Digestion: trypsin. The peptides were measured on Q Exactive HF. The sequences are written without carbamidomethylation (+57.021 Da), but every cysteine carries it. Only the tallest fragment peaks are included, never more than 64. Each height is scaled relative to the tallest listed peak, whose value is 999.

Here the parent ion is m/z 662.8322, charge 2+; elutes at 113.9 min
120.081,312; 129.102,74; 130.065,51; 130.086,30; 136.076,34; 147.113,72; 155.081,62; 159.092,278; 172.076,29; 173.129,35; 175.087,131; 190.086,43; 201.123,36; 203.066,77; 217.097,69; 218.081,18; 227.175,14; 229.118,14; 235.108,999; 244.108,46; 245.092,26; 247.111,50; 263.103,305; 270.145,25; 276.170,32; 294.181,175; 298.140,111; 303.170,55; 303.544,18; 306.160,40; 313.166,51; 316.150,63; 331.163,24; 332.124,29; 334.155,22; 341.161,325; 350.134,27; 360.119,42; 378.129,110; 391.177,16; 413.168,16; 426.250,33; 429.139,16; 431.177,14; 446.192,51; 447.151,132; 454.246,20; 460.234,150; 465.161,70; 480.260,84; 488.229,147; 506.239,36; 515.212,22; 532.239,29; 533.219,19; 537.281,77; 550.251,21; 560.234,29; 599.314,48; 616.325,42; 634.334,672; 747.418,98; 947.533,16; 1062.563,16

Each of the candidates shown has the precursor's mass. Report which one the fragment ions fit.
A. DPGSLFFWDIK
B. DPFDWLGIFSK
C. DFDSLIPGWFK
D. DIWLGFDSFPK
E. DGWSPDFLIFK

It is C, DFDSLIPGWFK. Counting the matched b and y ions gives 1 for A, 1 for B, 11 for C, 2 for D and 2 for E.

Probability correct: 99%
Interpreted peaks: 120.081 = imm(F), 129.102 = y1-H2O, 130.086 = y1-NH3, 147.113 = y1, 155.081 = int PG, 159.092 = imm(W), 173.129 = int SL-CO, 201.123 = int SL, 203.066 = int DS, 227.175 = int LI, 235.108 = a2, 244.108 = int GW, 245.092 = b2-H2O, 263.103 = b2, 276.170 = y2-H2O, 294.181 = y2, 298.140 = int DSL-H2O, 306.160 = int WF-CO, 316.150 = int DSL, 334.155 = int WF, 341.161 = int PGW, 350.134 = a3, 360.119 = b3-H2O, 378.129 = b3, 391.177 = int GWF, 447.151 = b4-H2O, 454.246 = int IPGW, 465.161 = b4, 480.260 = y3, 488.229 = int PGWF, 537.281 = y4, 560.234 = b5-H2O, 634.334 = y5, 747.418 = y6, 947.533 = y8, 1062.563 = y9